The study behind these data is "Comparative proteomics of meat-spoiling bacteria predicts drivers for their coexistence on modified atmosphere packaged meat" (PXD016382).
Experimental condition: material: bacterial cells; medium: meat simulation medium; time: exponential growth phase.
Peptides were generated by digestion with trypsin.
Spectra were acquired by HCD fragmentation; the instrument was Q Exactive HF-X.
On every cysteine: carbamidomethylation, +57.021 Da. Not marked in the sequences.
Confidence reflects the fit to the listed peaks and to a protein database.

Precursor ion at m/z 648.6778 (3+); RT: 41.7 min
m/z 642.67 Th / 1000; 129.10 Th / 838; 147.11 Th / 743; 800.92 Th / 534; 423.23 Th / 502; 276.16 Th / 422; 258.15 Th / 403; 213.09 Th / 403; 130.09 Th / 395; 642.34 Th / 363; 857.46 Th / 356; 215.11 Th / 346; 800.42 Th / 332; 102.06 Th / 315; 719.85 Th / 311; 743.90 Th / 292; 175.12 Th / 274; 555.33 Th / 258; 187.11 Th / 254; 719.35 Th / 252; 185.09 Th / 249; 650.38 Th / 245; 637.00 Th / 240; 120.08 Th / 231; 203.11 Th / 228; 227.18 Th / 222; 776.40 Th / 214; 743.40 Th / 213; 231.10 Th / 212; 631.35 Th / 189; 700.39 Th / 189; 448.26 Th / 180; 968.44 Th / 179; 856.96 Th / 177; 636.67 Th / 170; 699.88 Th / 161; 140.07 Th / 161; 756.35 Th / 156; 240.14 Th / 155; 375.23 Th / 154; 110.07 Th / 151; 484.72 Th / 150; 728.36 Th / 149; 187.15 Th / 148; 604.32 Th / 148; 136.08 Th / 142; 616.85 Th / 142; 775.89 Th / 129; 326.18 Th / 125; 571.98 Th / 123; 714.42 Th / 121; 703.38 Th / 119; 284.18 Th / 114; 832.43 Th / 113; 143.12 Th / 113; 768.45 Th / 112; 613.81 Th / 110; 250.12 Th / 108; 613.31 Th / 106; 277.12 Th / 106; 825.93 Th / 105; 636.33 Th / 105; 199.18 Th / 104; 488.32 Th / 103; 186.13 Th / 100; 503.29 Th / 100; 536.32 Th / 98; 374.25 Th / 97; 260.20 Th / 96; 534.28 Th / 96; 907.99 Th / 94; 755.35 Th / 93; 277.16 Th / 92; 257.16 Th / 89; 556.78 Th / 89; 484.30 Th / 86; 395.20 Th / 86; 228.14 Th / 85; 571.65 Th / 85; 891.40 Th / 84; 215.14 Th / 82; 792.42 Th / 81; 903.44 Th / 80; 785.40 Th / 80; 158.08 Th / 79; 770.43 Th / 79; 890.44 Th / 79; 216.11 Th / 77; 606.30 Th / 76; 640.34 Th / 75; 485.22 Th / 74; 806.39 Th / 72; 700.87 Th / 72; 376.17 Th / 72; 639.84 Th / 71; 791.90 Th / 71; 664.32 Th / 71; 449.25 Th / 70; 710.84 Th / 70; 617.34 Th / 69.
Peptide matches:
1) ETINSHYDRLPEIVEK as its M+1 isotope (90%)
PTMs: none
Bonds covered: 10 of 15
Neutral mass: 1943.012 Da (M+1 peak)
Residues whose order the peaks leave open: E1-T2, Y7-L10, P11-E12
Assignments: prec-NH3+++ = 642.67, y1-H2O = 129.10, y1 = 147.11, y13++ isotope = 800.92, y2 = 276.16, y2-H2O = 258.15, b2-H2O = 213.09, y1-NH3 = 130.09, prec-H2O+++ = 642.34, y14++ isotope = 857.46, y13++ = 800.42, a1 = 102.06, b12-H2O++ isotope = 719.85, y12++ isotope = 743.90, b12-H2O++ = 719.35, a2 = 203.11, b13-H2O++ isotope = 776.40, y12++ = 743.40, b2 = 231.10, y10++ = 631.35, y11++ isotope = 700.39, y14++ = 856.96, y11++ = 699.88, y3 = 375.23, imm. H = 110.07, b12++ = 728.36, imm. Y = 136.08, b13-H2O++ = 775.89, b3-H2O = 326.18, y14+++ isotope = 571.98, y6 = 714.42, b14-NH3++ = 825.93, y4 = 488.32, y14+++ = 571.65, b15-NH3++ = 890.44, b10-H2O++ = 606.30, y13-NH3++ = 791.90, b6-H2O = 664.32